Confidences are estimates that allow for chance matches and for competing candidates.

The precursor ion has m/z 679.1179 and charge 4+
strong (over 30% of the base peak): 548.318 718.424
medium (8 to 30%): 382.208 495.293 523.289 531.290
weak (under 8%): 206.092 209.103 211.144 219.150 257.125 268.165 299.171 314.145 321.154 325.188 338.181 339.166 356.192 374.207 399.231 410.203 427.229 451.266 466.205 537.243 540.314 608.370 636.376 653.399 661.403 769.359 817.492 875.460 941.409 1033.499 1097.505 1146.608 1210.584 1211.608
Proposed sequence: LGANAILGVSM(ox)AVAHAAADFVGLPLYR
Estimated confidence: 0.90
Lower-ranked matches: none close
Formula: C123H197N33O34S | Share of listed intensity explained: 80% | Protein's organism: Priestia megaterium | Order taken from the database: L1-N4, G8-F20, Y26-R27
Peaks accounted for:
internal-AH: 209.10
internal-LP: 211.14
internal-ANA: 257.13
internal-GLP: 268.17
internal-NAI: 299.17
internal-GANA: 314.15
y2-NH3: 321.15
y2: 338.18
b4-NH3: 339.17
b4: 356.19
internal-PLY: 374.21
b5-NH3: 410.20
b5: 427.23
y3: 451.27
b6-NH3: 523.29
y4-NH3: 531.29
b6: 540.31
y4: 548.32
b7-NH3: 636.38
b7: 653.40
y5: 661.40
y6: 718.42
y7: 817.49

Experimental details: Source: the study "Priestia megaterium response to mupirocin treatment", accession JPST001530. Derived from Priestia megaterium NBRC 15308 = ATCC 14581. Recorded for this sample: strain: NBRC 15308 (ATCC 14581). The digesting enzyme was trypsin. The spectra were recorded on Q Exactive.